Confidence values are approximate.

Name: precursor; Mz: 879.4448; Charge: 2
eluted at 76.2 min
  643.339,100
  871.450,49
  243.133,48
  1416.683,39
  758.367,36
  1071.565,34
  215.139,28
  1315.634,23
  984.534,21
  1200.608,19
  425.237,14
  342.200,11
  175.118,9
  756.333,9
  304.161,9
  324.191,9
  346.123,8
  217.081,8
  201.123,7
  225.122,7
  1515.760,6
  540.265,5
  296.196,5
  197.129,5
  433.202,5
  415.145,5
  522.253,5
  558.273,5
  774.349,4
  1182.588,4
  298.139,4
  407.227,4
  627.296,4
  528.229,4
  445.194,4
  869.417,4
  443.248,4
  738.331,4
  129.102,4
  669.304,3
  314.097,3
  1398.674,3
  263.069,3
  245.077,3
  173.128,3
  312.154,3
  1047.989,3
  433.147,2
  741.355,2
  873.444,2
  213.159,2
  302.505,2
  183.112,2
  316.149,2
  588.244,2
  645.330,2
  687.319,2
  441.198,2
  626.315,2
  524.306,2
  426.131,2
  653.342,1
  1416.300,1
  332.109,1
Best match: ELVTDESIIDPIEER - almost certain
Modified residues: none
Chemical formula: C75H124N18O30
Error: +1.1 ppm
Cleavages seen: 12 of 14
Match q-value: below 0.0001
Order not fixed by the main ion series: E1-L2, P11-I12
Labelled peaks:
  643.339,100 y5
  871.450,49 y7
  243.133,48 b2
  1416.683,39 y12
  758.367,36 y6
  1071.565,34 y9
  215.139,28 a2
  1315.634,23 y11
  984.534,21 y8
  1200.608,19 y10
  425.237,14 b4-H2O
  342.200,11 b3
  175.118,9 y1
  756.333,9 b7-H2O
  304.161,9 y2
  324.191,9 b3-H2O
  346.123,8 int. TDE
  217.081,8 int. TD
  201.123,7 int. VT
  225.122,7 b2-H2O
  1515.760,6 y13
  540.265,5 b5-H2O
  296.196,5 unassigned
  197.129,5 unassigned
  433.202,5 y3
  415.145,5 unassigned
  522.253,5 unassigned
  558.273,5 b5
  774.349,4 b7
  1182.588,4 y10-H2O
  298.139,4 int. VTD-H2O
  407.227,4 unassigned
  627.296,4 unassigned
  528.229,4 unassigned
  445.194,4 int. VTDE
  869.417,4 b8-H2O
  443.248,4 b4
  738.331,4 unassigned
  129.102,4 unassigned
  669.304,3 b6-H2O
  314.097,3 int. DES-H2O
  1398.674,3 y12-H2O
  263.069,3 unassigned
  245.077,3 int. DE
  173.128,3 int. VT-CO
  312.154,3 unassigned
  1047.989,3 unassigned
  433.147,2 unassigned
  741.355,2 unassigned
  873.444,2 unassigned
  213.159,2 int. LV
  302.505,2 unassigned
  183.112,2 int. VT-H2O
  316.149,2 int. VTD
  588.244,2 unassigned
  645.330,2 unassigned
  687.319,2 b6
  441.198,2 unassigned
  626.315,2 y5-NH3
  524.306,2 unassigned
  426.131,2 unassigned
  653.342,1 unassigned
  1416.300,1 unassigned
  332.109,1 int. DES

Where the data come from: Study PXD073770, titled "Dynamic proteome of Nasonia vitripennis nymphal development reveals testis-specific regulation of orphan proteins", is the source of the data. Sampled organism(s): Nasonia vitripennis. Digestion was done with trypsin. Analysis was carried out on Q Exactive HF.